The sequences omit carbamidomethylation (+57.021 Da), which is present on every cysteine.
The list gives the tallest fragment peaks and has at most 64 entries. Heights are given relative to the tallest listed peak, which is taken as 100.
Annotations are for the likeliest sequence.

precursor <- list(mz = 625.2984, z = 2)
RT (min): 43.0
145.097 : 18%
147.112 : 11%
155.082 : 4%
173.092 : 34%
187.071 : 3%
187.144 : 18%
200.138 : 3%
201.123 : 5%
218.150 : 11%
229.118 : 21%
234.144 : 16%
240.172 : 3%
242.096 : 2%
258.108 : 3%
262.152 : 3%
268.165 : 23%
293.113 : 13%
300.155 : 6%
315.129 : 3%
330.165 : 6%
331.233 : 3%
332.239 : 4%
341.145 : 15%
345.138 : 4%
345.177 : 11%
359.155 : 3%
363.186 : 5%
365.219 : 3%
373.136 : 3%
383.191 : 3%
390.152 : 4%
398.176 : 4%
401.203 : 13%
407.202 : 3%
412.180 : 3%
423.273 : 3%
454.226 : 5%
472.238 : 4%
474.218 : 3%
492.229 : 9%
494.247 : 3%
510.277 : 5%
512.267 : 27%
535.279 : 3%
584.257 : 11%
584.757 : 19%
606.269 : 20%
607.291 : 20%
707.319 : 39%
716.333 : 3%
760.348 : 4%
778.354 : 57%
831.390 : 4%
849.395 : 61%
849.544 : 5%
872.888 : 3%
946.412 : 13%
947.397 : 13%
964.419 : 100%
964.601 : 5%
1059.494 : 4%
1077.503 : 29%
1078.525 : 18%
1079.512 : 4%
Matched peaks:
| m/z | ion |
|---|---|
| 147.112 | y1 +K |
| 234.144 | y2 +S |
| 363.186 | y3 +E |
| 492.229 | y4 +E |
| 606.269 | y5 +N |
| 707.319 | y6 +T |
| 778.354 | y7 +A |
| 849.395 | y8 +A |
| 964.419 | y9 +D |
| 1077.503 | y10 +I |
| 173.092 | b2 +AT |
| 401.203 | b4 +ID |
| 472.238 | b5 +A |
| 345.177 | y3-H2O |
| 474.218 | y4-H2O |
| 760.348 | y7-H2O |
| 831.390 | y8-H2O |
| 946.412 | y9-H2O |
| 947.397 | y9-NH3 |
| 1059.494 | y10-H2O |
| 155.082 | b2-H2O |
| 268.165 | b3-H2O |
| 383.191 | b4-H2O |
| 454.226 | b5-H2O |
| 145.097 | a2 |
| 187.071 | DA internal |
| 201.123 | ID-CO internal |
| 229.118 | ID internal |
| 258.108 | DAA internal |
| 300.155 | IDA internal |
| 330.165 | TID internal |
| 345.138 | TNE internal |
| 359.155 | DAAT internal |
| 373.136 | NEE internal |
Suggested sequence: ATIDAATNEESK
Chance of being right: 99%
Not ruled out: n/a
Mods: none
Calculated mass: 1248.5834 Da
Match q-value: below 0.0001
Residues the ladder does not order: A1-T2

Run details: Experimental condition: organism: Bdellovibrio bacteriovorus; material: cells; extract: whole cell extract; method: Q Exactive, HCD, 120 min gradient. Protein cleavage by trypsin. MS/MS fragmentation: HCD.